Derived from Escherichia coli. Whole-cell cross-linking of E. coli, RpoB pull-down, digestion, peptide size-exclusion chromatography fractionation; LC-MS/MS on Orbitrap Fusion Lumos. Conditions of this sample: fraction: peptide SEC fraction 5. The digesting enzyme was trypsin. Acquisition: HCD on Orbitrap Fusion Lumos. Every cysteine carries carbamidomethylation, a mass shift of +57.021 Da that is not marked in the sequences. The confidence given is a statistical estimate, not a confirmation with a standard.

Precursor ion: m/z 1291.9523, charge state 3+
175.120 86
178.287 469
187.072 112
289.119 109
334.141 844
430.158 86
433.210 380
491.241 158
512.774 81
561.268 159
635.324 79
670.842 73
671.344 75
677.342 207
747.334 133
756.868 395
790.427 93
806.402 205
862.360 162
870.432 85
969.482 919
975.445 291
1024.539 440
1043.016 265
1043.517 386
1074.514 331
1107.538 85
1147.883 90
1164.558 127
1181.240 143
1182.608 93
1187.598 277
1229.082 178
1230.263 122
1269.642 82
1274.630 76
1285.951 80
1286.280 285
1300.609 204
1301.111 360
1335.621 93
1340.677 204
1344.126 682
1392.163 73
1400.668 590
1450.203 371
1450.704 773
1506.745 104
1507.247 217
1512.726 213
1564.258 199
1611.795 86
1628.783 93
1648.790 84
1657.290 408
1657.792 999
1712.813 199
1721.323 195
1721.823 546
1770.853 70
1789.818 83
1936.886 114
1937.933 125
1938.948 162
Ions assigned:
1657.79	y31 2+ M+1
969.48	y19 2+
334.14	b3
1450.70	y27 2+ M+1
1344.13	y25 2+
1400.67	y26 2+
1721.82	y32 2+ M+1
1024.54	y9
1657.29	y31 2+
756.87	y15 2+
1043.52	y20 2+ M+1
433.21	b4
1450.20	y27 2+
1301.11	y24 2+ M+1
1074.51	b10
975.45	b9
1286.28	prec-NH3 3+
1187.60	b11
1043.02	y20 2+
1507.25	y28 2+ M+1
1512.73	y15
677.34	y6
806.40	y16 2+
1300.61	y24 2+
1340.68	y13
1712.81	y32-NH3 2+
1564.26	y29 2+
1721.32	y32 2+
1229.08	y23 2+
862.36	b8
561.27	b5
491.24	y4
747.33	b7
1164.56	y22 2+
1936.89	b17
187.07	b2
1506.75	y28 2+
1182.61	y11
1335.62	y25-NH3 2+
790.43	y7
1628.78	y30 2+
175.12	y1
1611.80	y16
430.16	QGED internal
870.43	y17 2+
1107.54	y21 2+
1648.79	y31-NH3 2+
1789.82	b16
1269.64	y12
512.77	y9 2+
1285.95	prec-H2O 3+
635.32	y12 2+
1274.63	b12
671.34	y13 2+ M+1
670.84	y13 2+
1392.16	y26-NH3 2+
1770.85	y33 2+
Best candidate: DAFVQGEDIVLSE[Methyl]ENEFPTQVGDASGTPHLSVGCVR
Match probability: 85%
Lower-ranked matches: DAFVQGEDIVLSEE[Methyl]NEFPTQVGDASGTPHLSVGCVR (5%)
Same sequence; the site is what is uncertain.
Modifications: methylation on E13 | Elemental formula: C166H257N45O60S | Theoretical neutral mass: 3872.8163 Da | Explained intensity: 92% | Backbone bonds with an ion: 27 of 35 | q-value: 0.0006 | From protein: USG-1 protein (usg, P08390) | Residues: 263-298 | Protein's organism: Escherichia coli | Order taken from the database: D1-A2, P18-T19, G22-D23, G26-T27, P28-H29, S31-V32, G33-V35